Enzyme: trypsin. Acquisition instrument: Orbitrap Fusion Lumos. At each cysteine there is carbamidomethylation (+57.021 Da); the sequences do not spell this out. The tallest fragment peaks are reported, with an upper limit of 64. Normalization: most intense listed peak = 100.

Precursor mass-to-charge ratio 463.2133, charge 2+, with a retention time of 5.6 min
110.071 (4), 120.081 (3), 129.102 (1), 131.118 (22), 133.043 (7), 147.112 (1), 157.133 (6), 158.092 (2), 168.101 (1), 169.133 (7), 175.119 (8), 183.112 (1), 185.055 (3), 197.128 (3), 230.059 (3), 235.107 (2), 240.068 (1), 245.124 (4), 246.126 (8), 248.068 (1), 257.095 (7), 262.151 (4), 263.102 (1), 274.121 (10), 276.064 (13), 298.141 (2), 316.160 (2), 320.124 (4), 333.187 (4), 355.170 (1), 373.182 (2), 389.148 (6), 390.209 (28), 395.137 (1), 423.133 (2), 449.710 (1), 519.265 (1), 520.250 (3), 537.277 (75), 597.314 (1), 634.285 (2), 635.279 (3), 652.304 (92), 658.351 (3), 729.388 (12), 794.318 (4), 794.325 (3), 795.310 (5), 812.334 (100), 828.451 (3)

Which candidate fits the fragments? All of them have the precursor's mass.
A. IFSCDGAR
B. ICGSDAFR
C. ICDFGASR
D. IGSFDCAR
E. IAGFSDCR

Best fit: C
Totals of matched b and y ions: 2 for A, 5 for B, 9 for C, 3 for D and 2 for E.

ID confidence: very strong
Annotated peaks:
mz,ion
175.119,y1
262.151,y2
333.187,y3
390.209,y4
537.277,y5
652.304,y6
812.334,y7
274.121,b2
389.148,b3
158.092,y1-NH3
245.124,y2-NH3
316.160,y3-NH3
373.182,y4-NH3
519.265,y5-H2O
520.250,y5-NH3
635.279,y6-NH3
794.325,y7-H2O
795.310,y7-NH3
246.126,a2
235.107,internal DF-CO
248.068,internal CD-CO
263.102,internal DF
276.064,internal CD
320.124,internal DFG
423.133,internal CDF
120.081,immonium F
133.043,immonium C(cam)